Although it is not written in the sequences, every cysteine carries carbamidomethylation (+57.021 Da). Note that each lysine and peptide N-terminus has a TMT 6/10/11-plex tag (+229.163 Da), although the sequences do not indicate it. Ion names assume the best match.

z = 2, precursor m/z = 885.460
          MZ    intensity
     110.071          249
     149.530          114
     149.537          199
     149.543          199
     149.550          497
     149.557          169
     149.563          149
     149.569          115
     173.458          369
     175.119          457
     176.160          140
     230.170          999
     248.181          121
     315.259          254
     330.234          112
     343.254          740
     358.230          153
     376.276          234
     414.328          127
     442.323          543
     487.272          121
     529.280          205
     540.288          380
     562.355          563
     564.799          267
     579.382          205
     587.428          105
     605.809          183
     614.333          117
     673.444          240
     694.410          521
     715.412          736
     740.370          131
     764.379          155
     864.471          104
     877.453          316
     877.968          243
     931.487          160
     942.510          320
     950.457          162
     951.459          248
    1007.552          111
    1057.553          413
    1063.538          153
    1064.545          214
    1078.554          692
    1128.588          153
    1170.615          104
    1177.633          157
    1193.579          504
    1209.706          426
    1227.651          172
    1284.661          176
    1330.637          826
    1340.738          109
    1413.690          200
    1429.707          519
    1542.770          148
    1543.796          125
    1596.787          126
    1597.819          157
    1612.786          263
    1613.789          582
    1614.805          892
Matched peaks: 175.119 (y(1)) | 358.230 (b(1)) | 487.272 (b(2)) | 764.379 (b(4)) | 950.457 (b(5)) | 1063.538 (b(6)) | 330.234 (a(1)) | 230.170 (intact tag)
Top hit: QENYWLIQYQR (probable, 90%)
Modifications: only the fixed ones | Formula: C79[13C]4H121N20[15N]O22 | Calculated mass: 1768.9100 Da | Share of listed intensity explained: 12% | Bond coverage: 6 of 10 | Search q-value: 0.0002 | From protein: E3 ubiquitin-protein ligase LRSAM1 (LRSAM1, Q6UWE0) | Residues: 544-554

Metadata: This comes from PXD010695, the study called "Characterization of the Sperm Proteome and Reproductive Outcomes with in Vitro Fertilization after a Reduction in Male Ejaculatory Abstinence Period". Source organism: Homo sapiens. Sample details: material: sperm from semen; clinical group: normal. Proteins were proteolysed with trypsin. The instrument was Orbitrap Fusion, and the fragmentation method was HCD.